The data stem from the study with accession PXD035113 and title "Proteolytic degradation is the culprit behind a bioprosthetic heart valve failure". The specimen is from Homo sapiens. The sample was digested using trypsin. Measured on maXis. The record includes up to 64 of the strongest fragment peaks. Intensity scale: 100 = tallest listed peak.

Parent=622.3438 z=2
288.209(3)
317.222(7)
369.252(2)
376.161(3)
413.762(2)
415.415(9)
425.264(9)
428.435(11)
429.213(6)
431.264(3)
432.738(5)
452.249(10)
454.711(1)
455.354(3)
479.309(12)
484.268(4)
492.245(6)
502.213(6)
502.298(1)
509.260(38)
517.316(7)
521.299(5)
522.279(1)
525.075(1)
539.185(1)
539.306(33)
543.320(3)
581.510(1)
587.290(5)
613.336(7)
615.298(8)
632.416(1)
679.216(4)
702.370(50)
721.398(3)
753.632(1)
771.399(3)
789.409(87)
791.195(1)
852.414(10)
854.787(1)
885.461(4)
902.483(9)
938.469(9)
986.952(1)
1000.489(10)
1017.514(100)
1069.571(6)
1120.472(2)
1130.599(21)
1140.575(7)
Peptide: LLDLSYNHLR - 0.99
Calculated monoisotopic mass: 1242.6721 Da
Error: +0.8 ppm
Cleavages seen: 8 of 9
Protein match: Fibromodulin (FMOD, Q06828)
Neutral mass: 1242.673 Da
Marked peaks: 1017.514 -> y8, 789.409 -> y6, 702.370 -> y5, 509.260 -> y8(2+), 539.306 -> y4, 1130.599 -> y9, 1000.489 -> y8-NH3, 902.483 -> y7, 425.264 -> y3, 938.469 -> b8-H2O, 613.336 -> precursor-H2O(2+), 1069.571 -> b9, 521.299 -> y4-H2O, 885.461 -> y7-NH3, 771.399 -> y6-H2O, 522.279 -> y4-NH3